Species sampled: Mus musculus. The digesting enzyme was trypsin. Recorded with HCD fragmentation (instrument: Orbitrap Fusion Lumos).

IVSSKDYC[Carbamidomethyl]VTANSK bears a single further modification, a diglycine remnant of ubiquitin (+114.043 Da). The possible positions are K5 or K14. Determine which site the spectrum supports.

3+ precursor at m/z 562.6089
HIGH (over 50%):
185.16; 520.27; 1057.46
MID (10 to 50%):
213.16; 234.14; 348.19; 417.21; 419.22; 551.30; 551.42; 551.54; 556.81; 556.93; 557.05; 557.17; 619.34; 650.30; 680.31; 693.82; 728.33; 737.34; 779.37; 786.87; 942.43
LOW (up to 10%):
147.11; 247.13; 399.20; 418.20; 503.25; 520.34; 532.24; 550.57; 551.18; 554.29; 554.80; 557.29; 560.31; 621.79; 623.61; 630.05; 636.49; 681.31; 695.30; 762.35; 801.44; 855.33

The position is K5, as in IVSSK[GG]DYC[Carbamidomethyl]VTANSK. K5 fits y5 at 520.27, y6 at 619.34 and y9 at 1057.46; the alternative, K14, fails to.

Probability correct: 0.99
Explained peaks: y1 147.11, a2 185.16, b2 213.16, y2 234.14, y3 348.19, int SSK[GG]-H2O 399.20, int SSK[GG] 417.21, y4 419.22, y5-NH3 503.25, y5 520.27, int SSK[GG]D 532.24, p-NH3(3+) 556.93, y6 619.34, y10(2+) 650.30, y11(2+) 693.82, y12-H2O(2+) 728.33, y12(2+) 737.34, y7-NH3 762.35, y7 779.37, y13(2+) 786.87, y8 942.43, y9 1057.46